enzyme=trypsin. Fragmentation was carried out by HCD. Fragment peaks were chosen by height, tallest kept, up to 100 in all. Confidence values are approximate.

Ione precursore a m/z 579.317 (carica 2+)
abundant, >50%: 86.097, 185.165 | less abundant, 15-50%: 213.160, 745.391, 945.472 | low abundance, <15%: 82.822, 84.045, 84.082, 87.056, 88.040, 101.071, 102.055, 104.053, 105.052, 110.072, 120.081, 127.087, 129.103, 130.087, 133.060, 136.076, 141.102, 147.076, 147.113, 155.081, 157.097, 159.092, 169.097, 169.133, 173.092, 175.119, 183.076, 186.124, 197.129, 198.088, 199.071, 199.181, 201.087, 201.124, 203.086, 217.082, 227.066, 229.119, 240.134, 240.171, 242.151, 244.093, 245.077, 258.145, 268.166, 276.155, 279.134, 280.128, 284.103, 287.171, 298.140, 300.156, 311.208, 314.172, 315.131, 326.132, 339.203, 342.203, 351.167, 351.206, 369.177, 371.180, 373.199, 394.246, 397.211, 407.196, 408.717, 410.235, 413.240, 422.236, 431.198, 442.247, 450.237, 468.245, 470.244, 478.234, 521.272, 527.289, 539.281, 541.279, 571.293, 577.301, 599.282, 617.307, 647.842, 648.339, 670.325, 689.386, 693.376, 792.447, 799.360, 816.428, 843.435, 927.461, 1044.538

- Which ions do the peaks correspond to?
  y1 147.113; y2 276.155; y3 407.196; y4 478.234; y5 577.301; y6 648.339; y7 745.391; y7 2+ 373.199; y8 816.428; y8 2+ 408.717; y9 945.472; y10 1044.538; b2 213.160; b3 342.203; b4 413.240; y1-H2O 129.103; y1-NH3 130.087; y2-H2O 258.145; y9-H2O 927.461; a2 185.165; internal-AP-CO 141.102; internal-AP 169.097; internal-EA-CO 173.092; internal-EA-H2O 183.076; internal-EA 201.087; internal-VE-CO 201.124; internal-AM 203.086; internal-VE 229.119; internal-APA 240.134; internal-AVA 242.151; internal-PAV 268.166; internal-EAP-H2O 280.128; internal-EAP 298.140; internal-VEA 300.156; internal-APAV 339.203; internal-EAPA 369.177; internal-VEAP 397.211; internal-VAME 431.198; internal-PAVAM 470.244; internal-PAVAME 599.282; immonium E-H2O 84.045; immonium K-NH3 84.082; immonium L/I 86.097; immonium E 102.055; immonium M 104.053

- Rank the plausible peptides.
  LVEAPAVAMEK, probability 0.99

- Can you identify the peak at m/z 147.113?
  m/z 147.113 represents y1, namely the last residue (K), charge 1+.

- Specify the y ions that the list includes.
  y1, y2, y3, y4, y5, y6, y7, y8, y9 and y10.